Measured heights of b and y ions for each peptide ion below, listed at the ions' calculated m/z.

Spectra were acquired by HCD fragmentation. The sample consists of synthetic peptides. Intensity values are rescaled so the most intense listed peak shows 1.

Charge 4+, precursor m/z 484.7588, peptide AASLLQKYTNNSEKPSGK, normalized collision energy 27
143.081/0.22 <b2>
147.113/0.10 <y1>
230.114/0.05 <b3>
388.219/0.09 <y4>
531.946/0.26 <y14+++>
569.641/0.22 <y15+++>
598.651/1.00 <y16+++>
612.796/0.10 <y11++>
622.330/0.42 <y17+++>
676.844/0.16 <y12++>
740.873/0.14 <y13++>
797.415/0.26 <y14++>

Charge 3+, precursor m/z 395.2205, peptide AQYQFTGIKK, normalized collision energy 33
147.113/0.83 <y1>
200.103/0.84 <b2>
273.684/0.07 <y5++>
275.208/0.94 <y2>
347.218/0.06 <y6++>
363.166/0.15 <b3>
388.292/0.10 <y3>
445.313/0.65 <y4>
546.361/0.76 <y5>
693.429/1.00 <y6>
821.488/0.24 <y7>

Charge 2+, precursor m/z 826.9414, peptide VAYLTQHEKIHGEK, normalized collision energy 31
171.113/0.28 <b2>
333.177/0.97 <y3>
334.176/1.00 <b3>
447.260/0.26 <b4>
470.236/0.84 <y4>
583.320/0.53 <y5>
603.815/0.29 <y10++>
660.357/0.30 <y11++>
660.857/0.33 <b11++>
711.415/0.39 <y6>
741.889/0.72 <y12++>
753.889/0.54 <b13++>
942.468/0.35 <b8>
977.516/0.66 <y8>
1070.563/0.42 <b9>
1105.575/0.29 <y9>
1183.647/0.34 <b10>
1206.623/0.72 <y10>
1320.706/0.39 <b11>

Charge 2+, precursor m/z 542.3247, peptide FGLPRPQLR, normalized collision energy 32
175.119/1.00 <y1>
205.097/0.47 <b2>
286.171/0.25 <b5++>
288.203/0.09 <y2>
318.181/0.18 <b3>
383.738/0.35 <y6++>
440.280/0.10 <y7++>
468.791/0.09 <y8++>
513.314/0.57 <y4>
571.335/0.17 <b5>
669.415/0.04 <y5>
766.468/0.12 <y6>
796.446/0.15 <b7>
909.531/0.42 <b8>

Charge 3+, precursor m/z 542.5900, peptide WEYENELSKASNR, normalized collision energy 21
175.119/0.01 <y1>
288.167/0.01 <y5++>
316.129/0.23 <b2>
331.683/0.02 <y6++>
376.194/0.02 <y3>
388.225/0.02 <y7++>
447.231/0.03 <y4>
452.746/0.01 <y8++>
479.193/0.01 <b3>
509.767/0.04 <y9++>
574.289/0.13 <y10++>
608.235/0.01 <b4>
655.820/1.00 <y11++>
662.358/0.01 <y6>
720.342/0.28 <y12++>
851.321/0.01 <b6>
1018.528/0.01 <y9>

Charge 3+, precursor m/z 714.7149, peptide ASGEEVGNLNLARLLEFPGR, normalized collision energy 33
159.076/0.08 <b2>
175.119/0.03 <y1>
216.098/0.02 <b3>
329.193/0.03 <y3>
345.140/0.05 <b4>
474.183/0.06 <b5>
476.262/0.10 <y4>
494.290/0.02 <y8++>
529.809/0.03 <y9++>
573.251/0.01 <b6>
586.351/0.03 <y10++>
605.304/0.04 <y5>
643.372/0.08 <y11++>
656.336/0.01 <b13++>
699.914/0.08 <y12++>
718.388/0.02 <y6>
756.936/0.10 <y13++>
785.447/1.00 <y14++>
831.472/0.02 <y7>
834.981/0.46 <y15++>
899.502/0.33 <y16++>
956.002/0.01 <b18++>
964.023/0.06 <y17++>
984.513/0.01 <b19++>
992.534/0.21 <y18++>
1036.050/0.02 <y19++>